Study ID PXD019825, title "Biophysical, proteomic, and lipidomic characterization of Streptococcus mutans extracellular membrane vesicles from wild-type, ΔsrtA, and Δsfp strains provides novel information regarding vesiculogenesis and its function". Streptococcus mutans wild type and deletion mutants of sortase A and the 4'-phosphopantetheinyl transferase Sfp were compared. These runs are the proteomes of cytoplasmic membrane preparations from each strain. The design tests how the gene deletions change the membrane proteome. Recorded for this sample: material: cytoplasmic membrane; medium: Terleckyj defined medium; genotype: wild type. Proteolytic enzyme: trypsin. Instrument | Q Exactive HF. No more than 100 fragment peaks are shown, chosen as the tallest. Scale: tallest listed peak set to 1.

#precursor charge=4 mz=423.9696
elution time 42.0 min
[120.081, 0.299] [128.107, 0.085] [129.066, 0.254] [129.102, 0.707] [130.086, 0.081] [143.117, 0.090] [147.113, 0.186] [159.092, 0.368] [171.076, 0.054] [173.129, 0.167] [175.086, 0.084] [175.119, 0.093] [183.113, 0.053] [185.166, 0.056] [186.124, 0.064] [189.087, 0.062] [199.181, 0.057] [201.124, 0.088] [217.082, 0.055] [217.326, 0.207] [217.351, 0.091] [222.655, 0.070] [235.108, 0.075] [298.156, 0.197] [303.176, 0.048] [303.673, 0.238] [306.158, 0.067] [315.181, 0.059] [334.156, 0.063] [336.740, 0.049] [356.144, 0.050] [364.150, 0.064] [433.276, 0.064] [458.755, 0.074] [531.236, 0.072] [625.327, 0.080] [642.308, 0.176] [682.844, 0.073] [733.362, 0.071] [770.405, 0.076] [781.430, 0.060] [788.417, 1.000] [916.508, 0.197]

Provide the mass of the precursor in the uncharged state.
In daltons, 1691.849, from (m/z − 1.00728) × 4.

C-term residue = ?
The residue is lysine (K).

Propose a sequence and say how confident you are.
GAVTDFWKPEETGKK, high

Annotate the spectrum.
y7 at 788.417; y1-H2O at 129.102; imm(W) at 159.092; imm(F) at 120.081; b2 at 129.066; y8 at 916.508; y1 at 147.113; PEETGK internal at 642.308; VT-CO internal at 173.129; VT internal at 201.124; y1-NH3 at 130.086; y10++ at 625.327; y7-H2O at 770.405; y8++ at 458.755; y11++ at 682.844; y12++ at 733.362; FW-CO internal at 306.158; y4 at 433.276; GK internal at 186.124; TDF internal at 364.150; FW internal at 334.156; TD-CO internal at 189.087; WK internal at 315.181; TD internal at 217.082; VT-H2O internal at 183.113; PEE internal at 356.144

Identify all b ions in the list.
b2.

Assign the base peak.
The peak at m/z 788.417 is the ion y7, which here means the last 7 residues (PEETGKK), charge 1+.

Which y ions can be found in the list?
y1, y4, y7, y8, y10, y11 and y12.